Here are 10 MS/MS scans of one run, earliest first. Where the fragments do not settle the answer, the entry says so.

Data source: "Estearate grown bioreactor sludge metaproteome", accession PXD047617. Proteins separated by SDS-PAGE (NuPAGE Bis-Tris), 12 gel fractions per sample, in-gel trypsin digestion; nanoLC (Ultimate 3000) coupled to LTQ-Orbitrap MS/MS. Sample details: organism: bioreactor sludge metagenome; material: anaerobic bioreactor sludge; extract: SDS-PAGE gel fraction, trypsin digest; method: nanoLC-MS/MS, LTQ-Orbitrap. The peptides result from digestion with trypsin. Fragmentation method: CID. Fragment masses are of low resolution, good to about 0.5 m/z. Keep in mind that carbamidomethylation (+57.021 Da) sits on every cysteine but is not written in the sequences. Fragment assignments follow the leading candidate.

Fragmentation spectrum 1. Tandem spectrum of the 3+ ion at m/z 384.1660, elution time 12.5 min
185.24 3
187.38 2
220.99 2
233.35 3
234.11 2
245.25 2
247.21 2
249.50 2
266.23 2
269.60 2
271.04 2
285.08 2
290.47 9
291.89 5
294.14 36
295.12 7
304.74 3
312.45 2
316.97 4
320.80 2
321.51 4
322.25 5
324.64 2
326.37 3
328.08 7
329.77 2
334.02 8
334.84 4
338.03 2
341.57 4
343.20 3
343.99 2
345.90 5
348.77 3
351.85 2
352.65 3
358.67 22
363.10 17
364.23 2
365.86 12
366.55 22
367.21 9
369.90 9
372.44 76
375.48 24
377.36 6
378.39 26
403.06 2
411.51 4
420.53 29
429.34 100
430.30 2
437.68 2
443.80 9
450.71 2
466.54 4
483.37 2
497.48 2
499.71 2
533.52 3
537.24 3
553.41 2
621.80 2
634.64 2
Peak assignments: none made
Candidate peptides: no confident match

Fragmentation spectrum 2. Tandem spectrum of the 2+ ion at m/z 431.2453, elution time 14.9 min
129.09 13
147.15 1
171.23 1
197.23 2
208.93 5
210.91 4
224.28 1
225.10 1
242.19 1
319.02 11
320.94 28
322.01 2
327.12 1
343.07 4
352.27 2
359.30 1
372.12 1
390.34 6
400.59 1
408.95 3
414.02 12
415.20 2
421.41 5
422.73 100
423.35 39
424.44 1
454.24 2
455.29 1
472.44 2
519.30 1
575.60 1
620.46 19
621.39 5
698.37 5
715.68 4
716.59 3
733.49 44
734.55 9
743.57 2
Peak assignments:
| m/z | ion |
|---|---|
| 129.09 | y1-H2O |
| 390.34 | y3 |
| 422.73 | p-H2O++ |
| 472.44 | b4 |
| 620.46 | y5 |
| 621.39 | y5 isotope |
| 698.37 | b6-NH3 |
| 733.49 | y6 |
| 734.55 | y6 isotope |
Candidate peptides:
#1 KITEGWK [90%]
Intensity explained: 58%

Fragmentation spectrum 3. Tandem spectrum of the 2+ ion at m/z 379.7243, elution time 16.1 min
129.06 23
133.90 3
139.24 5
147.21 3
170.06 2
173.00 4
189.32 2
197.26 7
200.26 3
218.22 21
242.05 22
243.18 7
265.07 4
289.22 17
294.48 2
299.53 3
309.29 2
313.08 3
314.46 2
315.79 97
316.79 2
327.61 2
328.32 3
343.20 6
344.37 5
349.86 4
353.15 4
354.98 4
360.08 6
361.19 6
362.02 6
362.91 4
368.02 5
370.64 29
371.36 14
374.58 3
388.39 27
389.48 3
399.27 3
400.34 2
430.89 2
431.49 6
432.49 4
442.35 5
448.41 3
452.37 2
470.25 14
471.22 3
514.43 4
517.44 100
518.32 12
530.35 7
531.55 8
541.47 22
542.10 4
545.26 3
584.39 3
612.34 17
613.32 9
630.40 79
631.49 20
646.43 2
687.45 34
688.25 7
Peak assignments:
| m/z | ion |
|---|---|
| 129.06 | b2 |
| 147.21 | y1 |
| 218.22 | y2 |
| 242.05 | b3 |
| 289.22 | y3 |
| 315.79 | y6++ |
| 353.15 | b4-H2O |
| 370.64 | p-H2O++ |
| 388.39 | y4 |
| 389.48 | y4 isotope |
| 452.37 | b5-H2O |
| 470.25 | b5 |
| 471.22 | b5 isotope |
| 517.44 | y5 |
| 518.32 | y5 isotope |
| 541.47 | b6 |
| 584.39 | a7 |
| 612.34 | b7 |
| 613.32 | b7 isotope |
| 630.40 | y6 |
| 631.49 | y6 isotope |
| 687.45 | y7 |
| 688.25 | y7 isotope |
Candidate peptides:
#1 AGLEVAAK [98%]
Intensity explained: 77%

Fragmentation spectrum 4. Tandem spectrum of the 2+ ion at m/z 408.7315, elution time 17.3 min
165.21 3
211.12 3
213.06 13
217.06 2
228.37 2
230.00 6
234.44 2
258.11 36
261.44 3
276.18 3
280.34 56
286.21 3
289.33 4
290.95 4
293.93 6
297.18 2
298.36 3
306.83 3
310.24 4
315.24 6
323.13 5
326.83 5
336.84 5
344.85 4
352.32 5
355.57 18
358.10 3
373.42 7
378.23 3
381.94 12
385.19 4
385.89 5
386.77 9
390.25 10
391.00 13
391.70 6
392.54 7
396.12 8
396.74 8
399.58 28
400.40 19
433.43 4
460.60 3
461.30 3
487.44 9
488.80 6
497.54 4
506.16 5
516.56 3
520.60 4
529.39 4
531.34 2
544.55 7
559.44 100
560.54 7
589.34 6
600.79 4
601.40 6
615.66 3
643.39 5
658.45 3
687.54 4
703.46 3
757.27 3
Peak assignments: none made
Candidate peptides: no confident match

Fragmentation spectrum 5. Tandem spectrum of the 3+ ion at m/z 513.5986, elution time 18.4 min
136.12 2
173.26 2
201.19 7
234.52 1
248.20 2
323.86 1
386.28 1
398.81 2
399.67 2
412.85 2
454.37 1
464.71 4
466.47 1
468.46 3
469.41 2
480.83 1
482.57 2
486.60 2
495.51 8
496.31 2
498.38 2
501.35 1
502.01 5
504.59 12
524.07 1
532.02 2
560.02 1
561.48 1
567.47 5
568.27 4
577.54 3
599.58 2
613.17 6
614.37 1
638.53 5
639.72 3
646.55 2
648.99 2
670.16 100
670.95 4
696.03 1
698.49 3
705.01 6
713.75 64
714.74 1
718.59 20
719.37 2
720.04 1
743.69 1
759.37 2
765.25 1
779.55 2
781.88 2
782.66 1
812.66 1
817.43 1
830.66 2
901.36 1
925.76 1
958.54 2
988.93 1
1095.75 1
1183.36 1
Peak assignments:
| m/z | ion |
|---|---|
| 173.26 | a2 |
| 201.19 | b2 |
| 468.46 | y4 |
| 498.38 | b5-NH3 |
| 567.47 | y5 |
| 577.54 | y11++ |
| 613.17 | y12++ |
| 638.53 | y6 |
| 639.72 | y6 isotope |
| 670.16 | y13++ |
| 713.75 | y14++ |
| 830.66 | b8 |
Candidate peptides:
#1 ISNAEVESAAVSHPK [95%]
Intensity explained: 61%

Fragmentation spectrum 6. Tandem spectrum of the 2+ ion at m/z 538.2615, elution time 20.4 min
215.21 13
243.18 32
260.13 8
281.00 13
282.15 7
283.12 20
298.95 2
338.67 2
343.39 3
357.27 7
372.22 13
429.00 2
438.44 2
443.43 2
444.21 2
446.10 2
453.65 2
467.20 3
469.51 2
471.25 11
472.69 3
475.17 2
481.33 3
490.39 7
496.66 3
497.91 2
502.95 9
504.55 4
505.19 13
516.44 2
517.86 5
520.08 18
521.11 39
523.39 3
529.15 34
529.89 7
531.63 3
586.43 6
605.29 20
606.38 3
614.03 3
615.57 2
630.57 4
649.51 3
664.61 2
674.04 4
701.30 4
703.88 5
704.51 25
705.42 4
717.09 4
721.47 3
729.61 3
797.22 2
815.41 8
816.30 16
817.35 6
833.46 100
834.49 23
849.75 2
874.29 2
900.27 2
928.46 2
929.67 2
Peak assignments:
| m/z | ion |
|---|---|
| 215.21 | a2 |
| 243.18 | b2 |
| 357.27 | y3-H2O |
| 372.22 | b3 |
| 471.25 | b4 |
| 490.39 | y4 |
| 529.15 | p-H2O++ |
| 586.43 | b5 |
| 605.29 | y5 |
| 606.38 | y5 isotope |
| 701.30 | b6 |
| 704.51 | y6 |
| 705.42 | y6 isotope |
| 815.41 | y7-H2O |
| 816.30 | b7 |
| 817.35 | b7 isotope |
| 833.46 | y7 |
| 834.49 | y7 isotope |
Candidate peptides:
#1 LEEVDDDIK [99%]
Intensity explained: 58%

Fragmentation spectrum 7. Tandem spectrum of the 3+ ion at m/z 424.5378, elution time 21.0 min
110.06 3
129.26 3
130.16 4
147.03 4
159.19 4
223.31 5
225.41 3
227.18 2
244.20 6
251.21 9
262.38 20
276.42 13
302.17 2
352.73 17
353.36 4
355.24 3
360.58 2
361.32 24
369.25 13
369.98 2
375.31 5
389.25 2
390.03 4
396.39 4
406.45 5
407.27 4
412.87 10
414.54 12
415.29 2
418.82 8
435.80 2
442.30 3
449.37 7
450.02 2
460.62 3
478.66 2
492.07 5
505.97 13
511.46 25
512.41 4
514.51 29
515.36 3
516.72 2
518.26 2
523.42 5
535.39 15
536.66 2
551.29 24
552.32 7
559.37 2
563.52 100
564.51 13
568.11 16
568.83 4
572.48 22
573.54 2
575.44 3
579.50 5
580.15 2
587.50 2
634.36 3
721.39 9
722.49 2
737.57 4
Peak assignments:
| m/z | ion |
|---|---|
| 159.19 | W immonium |
| 223.31 | a2 |
| 244.20 | y2-H2O |
| 251.21 | b2 |
| 262.38 | y2 |
| 276.42 | b4++ |
| 361.32 | y5++ |
| 369.25 | b5++ |
| 375.31 | y3 |
| 418.82 | p-H2O+++ |
| 449.37 | b6++ |
| 505.97 | b7++ |
| 511.46 | y7++ |
| 535.39 | y4 |
| 551.29 | b4 |
| 552.32 | b4 isotope |
| 563.52 | b8++ |
| 568.11 | y8++ |
| 721.39 | y5 |
| 722.49 | y5 isotope |
| 737.57 | b5 |
Candidate peptides:
#1 HLYHWCLDK [98%]
Intensity explained: 61%

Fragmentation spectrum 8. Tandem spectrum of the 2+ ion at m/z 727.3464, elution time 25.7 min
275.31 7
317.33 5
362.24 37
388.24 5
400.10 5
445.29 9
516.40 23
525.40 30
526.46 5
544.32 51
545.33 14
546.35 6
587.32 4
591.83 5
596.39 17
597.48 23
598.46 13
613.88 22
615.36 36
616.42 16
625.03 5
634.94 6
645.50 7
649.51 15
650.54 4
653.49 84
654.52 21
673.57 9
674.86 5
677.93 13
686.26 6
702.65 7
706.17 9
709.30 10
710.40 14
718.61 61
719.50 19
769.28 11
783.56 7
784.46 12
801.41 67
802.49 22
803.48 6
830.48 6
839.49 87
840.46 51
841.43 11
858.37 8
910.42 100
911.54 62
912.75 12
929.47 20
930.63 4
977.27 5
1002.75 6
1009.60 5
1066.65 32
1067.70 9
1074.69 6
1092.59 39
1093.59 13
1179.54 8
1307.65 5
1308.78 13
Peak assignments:
| m/z | ion |
|---|---|
| 275.31 | y2 |
| 362.24 | y3 |
| 388.24 | b4 |
| 445.29 | b5 |
| 516.40 | a6 |
| 525.40 | y4 |
| 544.32 | b6 |
| 545.33 | b6 isotope |
| 587.32 | a7 |
| 596.39 | y5 |
| 613.88 | y11++ |
| 615.36 | b7 |
| 616.42 | b7 isotope |
| 649.51 | y12++ |
| 653.49 | y6 |
| 654.52 | y6 isotope |
| 677.93 | y13++ |
| 718.61 | p-H2O++ |
| 783.56 | b8-H2O |
| 801.41 | b8 |
| 802.49 | b8 isotope |
| 830.48 | a9 |
| 839.49 | y7 |
| 840.46 | y7 isotope |
| 858.37 | b9 |
| 910.42 | y8 |
| 911.54 | y8 isotope |
| 929.47 | b10 |
| 930.63 | b10 isotope |
| 1009.60 | y9 |
| 1066.65 | y10 |
| 1067.70 | y10 isotope |
| 1074.69 | b11-H2O |
| 1092.59 | b11 |
| 1093.59 | b11 isotope |
| 1179.54 | b12 |
| 1307.65 | b13 |
Candidate peptides:
#1 VGACGVAWGAYSQK [99%]
Intensity explained: 81%

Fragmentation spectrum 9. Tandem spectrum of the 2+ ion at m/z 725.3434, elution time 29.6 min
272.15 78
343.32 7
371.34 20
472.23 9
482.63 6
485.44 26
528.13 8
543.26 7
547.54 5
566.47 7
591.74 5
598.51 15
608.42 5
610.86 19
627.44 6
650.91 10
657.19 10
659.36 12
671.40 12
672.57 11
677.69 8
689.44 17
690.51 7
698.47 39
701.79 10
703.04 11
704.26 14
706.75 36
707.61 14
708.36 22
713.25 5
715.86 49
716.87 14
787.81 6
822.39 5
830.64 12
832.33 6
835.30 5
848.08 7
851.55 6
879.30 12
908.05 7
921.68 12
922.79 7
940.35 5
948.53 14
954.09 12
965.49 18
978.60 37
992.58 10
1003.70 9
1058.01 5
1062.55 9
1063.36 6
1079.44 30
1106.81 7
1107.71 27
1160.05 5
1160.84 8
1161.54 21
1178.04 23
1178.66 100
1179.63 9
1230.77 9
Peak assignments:
| m/z | ion |
|---|---|
| 272.15 | y2 |
| 343.32 | b3 |
| 371.34 | y3 |
| 472.23 | b4 |
| 485.44 | y4 |
| 598.51 | y5 |
| 610.86 | y10++ |
| 671.40 | b6-H2O |
| 689.44 | b6 |
| 690.51 | b6 isotope |
| 715.86 | p-H2O++ |
| 835.30 | b7-NH3 |
| 921.68 | y7 |
| 922.79 | y7 isotope |
| 948.53 | b8-NH3 |
| 965.49 | b8 |
| 978.60 | y8 |
| 1062.55 | b9-NH3 |
| 1063.36 | b9-NH3 isotope |
| 1079.44 | b9 |
| 1107.71 | y9 |
| 1161.54 | b10-NH3 |
| 1178.66 | b10 |
| 1179.63 | b10 isotope |
Candidate peptides:
#1 DNIEGCYLNVPR [99%]
Intensity explained: 57%

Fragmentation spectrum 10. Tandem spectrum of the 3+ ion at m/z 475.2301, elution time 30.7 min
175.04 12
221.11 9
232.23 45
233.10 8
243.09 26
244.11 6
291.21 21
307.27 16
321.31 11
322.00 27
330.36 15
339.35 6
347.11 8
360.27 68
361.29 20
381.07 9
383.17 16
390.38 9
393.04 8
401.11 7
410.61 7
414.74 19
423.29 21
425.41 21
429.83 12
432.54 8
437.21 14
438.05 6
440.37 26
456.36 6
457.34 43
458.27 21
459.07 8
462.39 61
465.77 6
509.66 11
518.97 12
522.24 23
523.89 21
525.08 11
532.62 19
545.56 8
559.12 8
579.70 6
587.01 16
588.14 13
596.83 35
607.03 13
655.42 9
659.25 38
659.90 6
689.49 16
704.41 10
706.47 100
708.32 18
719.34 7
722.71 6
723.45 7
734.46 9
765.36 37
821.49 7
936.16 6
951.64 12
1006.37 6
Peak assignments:
| m/z | ion |
|---|---|
| 175.04 | y1 |
| 232.23 | y2 |
| 330.36 | y5++ |
| 360.27 | y3 |
| 361.29 | y3 isotope |
| 383.17 | b6++ |
| 423.29 | y6++ |
| 437.21 | y10+++ |
| 456.36 | y4-NH3 |
| 523.89 | b8-H2O++ |
| 596.83 | b9++ |
| 659.25 | y5 |
| 765.36 | b6 |
| 951.64 | b7 |
Candidate peptides:
#1 DKDGYWWIQGR [90%]
Intensity explained: 32%